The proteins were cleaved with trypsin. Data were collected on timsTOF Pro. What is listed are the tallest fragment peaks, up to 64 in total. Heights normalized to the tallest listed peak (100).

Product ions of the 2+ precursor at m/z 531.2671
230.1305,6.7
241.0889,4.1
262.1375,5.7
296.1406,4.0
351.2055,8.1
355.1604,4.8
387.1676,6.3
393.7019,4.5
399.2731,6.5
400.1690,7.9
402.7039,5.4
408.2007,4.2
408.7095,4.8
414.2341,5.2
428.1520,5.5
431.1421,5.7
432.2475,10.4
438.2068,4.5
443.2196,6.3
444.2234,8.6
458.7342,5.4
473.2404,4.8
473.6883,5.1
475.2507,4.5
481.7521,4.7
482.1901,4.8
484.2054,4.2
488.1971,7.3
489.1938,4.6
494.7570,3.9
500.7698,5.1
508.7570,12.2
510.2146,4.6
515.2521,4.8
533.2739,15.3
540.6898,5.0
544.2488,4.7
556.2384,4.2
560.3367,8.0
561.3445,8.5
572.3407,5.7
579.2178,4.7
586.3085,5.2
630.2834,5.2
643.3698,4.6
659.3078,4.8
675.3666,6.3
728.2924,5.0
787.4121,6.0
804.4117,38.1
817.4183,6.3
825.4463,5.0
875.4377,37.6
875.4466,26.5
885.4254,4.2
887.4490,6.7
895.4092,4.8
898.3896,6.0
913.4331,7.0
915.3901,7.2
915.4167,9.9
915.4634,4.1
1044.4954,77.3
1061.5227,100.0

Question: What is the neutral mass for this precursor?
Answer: Applying (m/z − 1.00728) × 2 yields 1060.520 Da.

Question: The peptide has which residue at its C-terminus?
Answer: That is lysine (K).

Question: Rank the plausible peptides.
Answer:
1) WAEDKDVAK | 0.99

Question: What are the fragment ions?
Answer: 432.2475 y4, 560.3367 y5, 675.3666 y6, 804.4117 y7, 402.7039 y7²⁺, 875.4466 y8, 387.1676 b3, 630.2834 b5, 915.4167 b8, 414.2341 y4-H2O, 393.7019 y7-H2O²⁺, 728.2924 b6-NH3, 898.3896 b8-NH3, 230.1305 a2, 1061.5227 precursor, 488.1971 int. EDKD

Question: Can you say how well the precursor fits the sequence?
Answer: The theoretical m/z is 531.2667, which gives an error of +0.7 ppm.

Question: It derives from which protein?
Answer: Pentapeptide repeats containing protein (CCNA_01968, A0A0H3CAS8), residues 25 to 33.

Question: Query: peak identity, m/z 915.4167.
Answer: The peak at m/z 915.4167 belongs to b8, i.e. the first 8 residues (WAEDKDVA), charge 1+.